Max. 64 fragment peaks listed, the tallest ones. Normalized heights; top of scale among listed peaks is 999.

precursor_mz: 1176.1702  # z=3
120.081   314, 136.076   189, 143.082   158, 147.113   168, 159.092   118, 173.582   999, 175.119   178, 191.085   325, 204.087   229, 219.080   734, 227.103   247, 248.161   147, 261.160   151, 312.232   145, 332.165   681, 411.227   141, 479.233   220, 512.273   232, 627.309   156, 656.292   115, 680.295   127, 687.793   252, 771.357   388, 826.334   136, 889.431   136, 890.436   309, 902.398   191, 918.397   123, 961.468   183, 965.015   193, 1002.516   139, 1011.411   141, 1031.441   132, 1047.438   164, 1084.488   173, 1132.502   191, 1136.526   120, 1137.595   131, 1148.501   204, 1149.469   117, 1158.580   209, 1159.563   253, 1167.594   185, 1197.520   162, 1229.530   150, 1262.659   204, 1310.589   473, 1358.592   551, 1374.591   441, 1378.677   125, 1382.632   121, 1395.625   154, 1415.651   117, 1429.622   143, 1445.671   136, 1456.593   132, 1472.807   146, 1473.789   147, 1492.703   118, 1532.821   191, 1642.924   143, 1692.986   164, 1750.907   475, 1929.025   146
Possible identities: {"SMLFMQWGQIVDHDM[+15.9949]DFAPETEMGSDTYTK": "more likely than not, 65%", "SMLFM[+15.9949]QWGQIVDHDMDFAPETEMGSDTYTK": "less likely, 30%", "SMLFMQWGQIVDHDMDFAPETEM[+15.9949]GSDTYTK": "less likely, 5%"}
The doubt is over which residue is modified.
Protein: Lactoperoxidase (Lpo, Q5SW46); Residues: 212-241; Organism: Mus musculus; Observed mass: 3525.489 Da
Annotation under the best match: b2 = 219.080; b3 = 332.165; y12 = 1358.592; y7 = 771.357; a2 = 191.085; F immonium = 120.081; y4 = 512.273; b4 = 479.233; y8 = 902.398; y10 = 1132.502; Y immonium = 136.076; y1 = 147.113; y5 = 627.309; y2 = 248.161; y13 = 1429.622; y3 = 411.227; y9 = 1031.441; b15++ = 918.397; W immonium = 159.092

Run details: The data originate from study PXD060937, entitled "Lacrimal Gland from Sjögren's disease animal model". The sample was taken from Mus musculus. The protein sample was treated with trypsin for digestion. Instrument: Orbitrap Fusion ETD; fragmentation: HCD.